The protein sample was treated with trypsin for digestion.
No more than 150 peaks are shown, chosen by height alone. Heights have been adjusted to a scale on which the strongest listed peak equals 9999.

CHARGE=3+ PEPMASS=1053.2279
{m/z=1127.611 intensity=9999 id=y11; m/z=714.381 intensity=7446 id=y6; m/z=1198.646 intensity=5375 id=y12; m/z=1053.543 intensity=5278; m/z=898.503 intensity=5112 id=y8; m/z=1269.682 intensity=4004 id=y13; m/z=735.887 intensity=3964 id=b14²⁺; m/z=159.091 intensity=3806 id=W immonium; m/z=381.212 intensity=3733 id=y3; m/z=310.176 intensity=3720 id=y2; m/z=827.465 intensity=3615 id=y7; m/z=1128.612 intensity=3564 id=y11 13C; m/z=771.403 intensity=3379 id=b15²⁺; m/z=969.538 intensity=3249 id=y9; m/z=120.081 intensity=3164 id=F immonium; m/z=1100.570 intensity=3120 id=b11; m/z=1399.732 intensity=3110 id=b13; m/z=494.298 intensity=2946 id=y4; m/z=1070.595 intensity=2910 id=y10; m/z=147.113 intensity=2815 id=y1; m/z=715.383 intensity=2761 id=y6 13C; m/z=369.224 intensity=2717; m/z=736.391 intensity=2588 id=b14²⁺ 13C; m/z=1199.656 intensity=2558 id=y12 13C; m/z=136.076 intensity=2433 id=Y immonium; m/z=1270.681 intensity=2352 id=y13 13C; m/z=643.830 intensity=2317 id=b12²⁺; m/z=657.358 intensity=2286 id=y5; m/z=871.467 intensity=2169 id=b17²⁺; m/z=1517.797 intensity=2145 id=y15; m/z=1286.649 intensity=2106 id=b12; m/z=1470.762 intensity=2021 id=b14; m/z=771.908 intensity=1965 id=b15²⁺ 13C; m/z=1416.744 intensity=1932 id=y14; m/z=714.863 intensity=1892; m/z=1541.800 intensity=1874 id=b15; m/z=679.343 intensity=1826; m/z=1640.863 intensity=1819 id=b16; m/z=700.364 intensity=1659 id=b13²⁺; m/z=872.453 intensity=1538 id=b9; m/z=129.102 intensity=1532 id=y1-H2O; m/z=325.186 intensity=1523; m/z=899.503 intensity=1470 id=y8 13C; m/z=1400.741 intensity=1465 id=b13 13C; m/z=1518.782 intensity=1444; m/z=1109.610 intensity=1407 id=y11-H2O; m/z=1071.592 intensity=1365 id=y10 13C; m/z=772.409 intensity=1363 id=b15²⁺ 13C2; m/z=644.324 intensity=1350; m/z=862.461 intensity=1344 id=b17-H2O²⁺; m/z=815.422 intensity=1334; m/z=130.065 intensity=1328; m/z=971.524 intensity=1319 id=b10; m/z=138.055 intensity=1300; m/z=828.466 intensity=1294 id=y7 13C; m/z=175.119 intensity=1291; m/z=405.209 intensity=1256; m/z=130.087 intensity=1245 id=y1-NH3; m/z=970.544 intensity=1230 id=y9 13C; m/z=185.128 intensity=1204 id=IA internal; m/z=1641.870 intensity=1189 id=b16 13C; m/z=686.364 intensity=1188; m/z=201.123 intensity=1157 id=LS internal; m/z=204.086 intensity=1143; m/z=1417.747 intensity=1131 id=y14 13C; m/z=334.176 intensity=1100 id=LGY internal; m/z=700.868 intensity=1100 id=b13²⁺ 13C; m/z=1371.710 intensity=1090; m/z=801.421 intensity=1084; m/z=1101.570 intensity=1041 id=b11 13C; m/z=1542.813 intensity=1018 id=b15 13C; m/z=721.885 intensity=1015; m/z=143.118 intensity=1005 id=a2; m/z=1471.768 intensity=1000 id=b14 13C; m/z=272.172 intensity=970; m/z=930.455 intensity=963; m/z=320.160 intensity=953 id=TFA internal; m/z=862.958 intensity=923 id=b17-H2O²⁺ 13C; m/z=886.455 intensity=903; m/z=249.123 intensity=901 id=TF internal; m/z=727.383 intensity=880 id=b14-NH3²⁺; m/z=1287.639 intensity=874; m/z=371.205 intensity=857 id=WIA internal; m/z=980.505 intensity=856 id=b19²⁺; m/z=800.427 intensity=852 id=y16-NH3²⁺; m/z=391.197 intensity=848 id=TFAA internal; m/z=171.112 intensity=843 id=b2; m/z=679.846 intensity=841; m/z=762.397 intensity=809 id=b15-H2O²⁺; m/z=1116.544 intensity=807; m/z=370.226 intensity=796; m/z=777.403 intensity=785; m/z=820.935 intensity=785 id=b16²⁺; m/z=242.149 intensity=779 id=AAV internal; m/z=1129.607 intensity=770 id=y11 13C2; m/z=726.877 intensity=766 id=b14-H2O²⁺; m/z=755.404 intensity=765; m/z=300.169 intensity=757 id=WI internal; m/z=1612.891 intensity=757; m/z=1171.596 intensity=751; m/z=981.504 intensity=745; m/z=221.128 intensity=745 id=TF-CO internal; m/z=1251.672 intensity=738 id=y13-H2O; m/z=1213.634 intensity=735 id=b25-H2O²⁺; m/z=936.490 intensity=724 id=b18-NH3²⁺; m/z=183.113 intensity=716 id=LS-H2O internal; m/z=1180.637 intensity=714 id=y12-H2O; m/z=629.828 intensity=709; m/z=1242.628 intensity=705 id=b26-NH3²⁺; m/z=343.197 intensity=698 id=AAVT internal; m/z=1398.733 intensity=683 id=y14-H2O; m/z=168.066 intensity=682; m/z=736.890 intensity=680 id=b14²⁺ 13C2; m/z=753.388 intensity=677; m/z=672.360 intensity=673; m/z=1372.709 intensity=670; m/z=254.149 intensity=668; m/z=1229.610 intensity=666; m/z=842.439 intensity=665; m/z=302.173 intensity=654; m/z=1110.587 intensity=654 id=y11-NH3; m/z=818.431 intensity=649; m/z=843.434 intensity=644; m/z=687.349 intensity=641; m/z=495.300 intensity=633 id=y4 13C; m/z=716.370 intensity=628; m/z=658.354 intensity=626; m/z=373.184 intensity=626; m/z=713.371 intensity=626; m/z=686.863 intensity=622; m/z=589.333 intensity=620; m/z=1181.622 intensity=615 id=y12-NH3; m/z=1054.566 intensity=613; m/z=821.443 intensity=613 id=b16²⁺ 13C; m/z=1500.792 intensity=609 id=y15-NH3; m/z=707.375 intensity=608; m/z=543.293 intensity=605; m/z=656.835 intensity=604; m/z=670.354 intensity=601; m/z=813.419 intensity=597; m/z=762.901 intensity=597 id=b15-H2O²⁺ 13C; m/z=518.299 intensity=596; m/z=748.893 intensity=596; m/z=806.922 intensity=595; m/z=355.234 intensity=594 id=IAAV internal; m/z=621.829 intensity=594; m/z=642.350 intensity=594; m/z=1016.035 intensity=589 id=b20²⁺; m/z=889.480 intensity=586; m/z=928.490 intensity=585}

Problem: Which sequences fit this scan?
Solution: GLSSNSAVRVEWIAAVTFAAGTAALGYLAYK [0.99]